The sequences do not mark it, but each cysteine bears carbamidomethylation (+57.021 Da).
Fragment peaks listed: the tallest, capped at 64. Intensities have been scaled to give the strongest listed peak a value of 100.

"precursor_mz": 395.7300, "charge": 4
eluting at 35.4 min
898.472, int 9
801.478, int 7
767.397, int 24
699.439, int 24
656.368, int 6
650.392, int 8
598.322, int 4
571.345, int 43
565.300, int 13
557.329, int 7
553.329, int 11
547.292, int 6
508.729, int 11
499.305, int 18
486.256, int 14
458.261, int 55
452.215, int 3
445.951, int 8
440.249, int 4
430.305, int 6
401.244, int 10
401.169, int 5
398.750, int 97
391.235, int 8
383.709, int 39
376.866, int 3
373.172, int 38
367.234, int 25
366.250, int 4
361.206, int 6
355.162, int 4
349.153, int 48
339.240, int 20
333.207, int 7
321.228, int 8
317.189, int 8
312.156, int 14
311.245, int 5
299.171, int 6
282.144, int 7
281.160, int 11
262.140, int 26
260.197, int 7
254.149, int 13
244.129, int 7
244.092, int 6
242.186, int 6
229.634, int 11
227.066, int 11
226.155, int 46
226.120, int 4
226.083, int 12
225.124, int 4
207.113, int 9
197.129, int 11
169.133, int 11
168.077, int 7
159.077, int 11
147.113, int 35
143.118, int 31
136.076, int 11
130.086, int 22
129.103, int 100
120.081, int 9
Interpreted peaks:
147.113 y1 +K
262.140 y2 +D
361.206 y3 +V
458.261 y4 +P
229.634 y4²⁺
571.345 y5 +L
699.439 y6 +K
398.750 y7²⁺ +P
299.171 b3 +QGI
129.103 y1-H2O
130.086 y1-NH3
244.129 y2-H2O
440.249 y4-H2O
553.329 y5-H2O
168.077 b2-H2O
281.160 b3-H2O
282.144 b3-NH3
767.397 b7-NH3
383.709 b7-H2O²⁺
169.133 PV-CO internal
197.129 PV internal
226.155 PK internal
242.186 IK internal
312.156 PVD internal
339.240 PKL internal
373.172 KQ(deam)D internal
486.256 IKQ(deam)D internal
650.392 PKLPVD internal
Best match: QGIIKQ(deam)DPKLPVDK
Confidence in the match: 0.85
Competing matches: none
PTMs: deamidation on Q6; Chemical formula: C71H122N18O22; Precursor mass error: -4.6 ppm; Share of listed intensity explained: 66%; Bonds covered: 8 of 13; From protein: ADP-ribosylation factor-binding protein GGA2 (GGA2, Q9UJY4); Residues the ladder does not order: Q1-I3, I4-D7

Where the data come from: Source organism: Homo sapiens. Proteolysis: trypsin. The spectra were recorded with HCD fragmentation.